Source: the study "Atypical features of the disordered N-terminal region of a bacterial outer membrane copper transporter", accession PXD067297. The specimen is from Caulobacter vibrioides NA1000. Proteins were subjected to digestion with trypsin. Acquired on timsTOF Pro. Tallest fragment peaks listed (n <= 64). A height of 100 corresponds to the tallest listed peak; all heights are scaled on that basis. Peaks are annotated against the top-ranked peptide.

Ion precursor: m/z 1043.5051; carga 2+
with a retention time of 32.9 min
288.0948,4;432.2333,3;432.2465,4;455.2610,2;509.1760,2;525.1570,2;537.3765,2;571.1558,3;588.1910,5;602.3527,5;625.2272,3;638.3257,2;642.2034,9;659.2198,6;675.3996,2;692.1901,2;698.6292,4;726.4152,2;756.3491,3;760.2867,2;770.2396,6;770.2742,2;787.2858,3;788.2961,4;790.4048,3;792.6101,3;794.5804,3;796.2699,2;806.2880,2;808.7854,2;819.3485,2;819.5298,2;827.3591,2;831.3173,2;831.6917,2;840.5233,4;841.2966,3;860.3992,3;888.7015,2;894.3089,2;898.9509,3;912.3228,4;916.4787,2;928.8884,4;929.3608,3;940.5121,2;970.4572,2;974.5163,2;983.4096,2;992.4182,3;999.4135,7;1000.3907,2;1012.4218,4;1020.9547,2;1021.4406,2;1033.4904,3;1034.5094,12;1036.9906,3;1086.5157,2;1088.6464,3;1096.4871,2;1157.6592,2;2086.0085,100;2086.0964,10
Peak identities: 432.2465 = y4; 602.3527 = y6; 1157.6592 = y12; 588.1910 = b5; 787.2858 = b7; 929.3608 = b9; 1000.3907 = b10; 642.2034 = b6-17; 841.2966 = b8-17; 1034.5094 = parent-18^2; 2086.0085 = parent
Shortlist:
1. QDNDDAQAAALQTAAAVGVQ[Deamidated]K	80%